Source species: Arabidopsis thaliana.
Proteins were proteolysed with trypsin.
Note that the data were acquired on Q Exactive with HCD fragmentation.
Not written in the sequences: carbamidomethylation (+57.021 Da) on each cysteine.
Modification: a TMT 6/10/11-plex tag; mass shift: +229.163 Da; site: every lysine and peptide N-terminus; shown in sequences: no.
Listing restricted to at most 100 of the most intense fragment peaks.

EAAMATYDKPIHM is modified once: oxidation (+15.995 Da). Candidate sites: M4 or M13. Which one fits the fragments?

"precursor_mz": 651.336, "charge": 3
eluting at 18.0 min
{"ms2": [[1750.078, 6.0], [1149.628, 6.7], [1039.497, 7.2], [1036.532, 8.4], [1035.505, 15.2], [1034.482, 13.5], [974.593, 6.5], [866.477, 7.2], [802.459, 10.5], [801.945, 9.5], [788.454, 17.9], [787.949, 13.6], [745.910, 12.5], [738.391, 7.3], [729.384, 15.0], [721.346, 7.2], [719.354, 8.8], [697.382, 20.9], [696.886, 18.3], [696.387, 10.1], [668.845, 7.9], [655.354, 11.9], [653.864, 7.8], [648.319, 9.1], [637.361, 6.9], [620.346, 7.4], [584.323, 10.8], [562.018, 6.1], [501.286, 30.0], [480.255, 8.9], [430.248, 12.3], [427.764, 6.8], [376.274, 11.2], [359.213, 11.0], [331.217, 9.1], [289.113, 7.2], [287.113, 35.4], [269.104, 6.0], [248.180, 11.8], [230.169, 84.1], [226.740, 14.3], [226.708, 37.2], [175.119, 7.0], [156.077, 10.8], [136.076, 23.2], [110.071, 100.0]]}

Take y2 at 287.113, b4 at 648.319 and b5 at 719.354: this evidence fits M4 and not M13. The position is M4, as in EAAM(+15.99)ATYDKPIHM.

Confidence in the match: near certain
Assignments: 110.071 -> imm(H), 136.076 -> imm(Y), 230.169 -> tag ion, 269.104 -> y2-H2O, 287.113 -> y2, 331.217 -> a1, 359.213 -> b1, 427.764 -> y5++, 430.248 -> b2, 501.286 -> b3, 584.323 -> b4-CH4SO, 648.319 -> b4, 655.354 -> b5-CH4SO, 719.354 -> b5, 1034.482 -> b8-CH4SO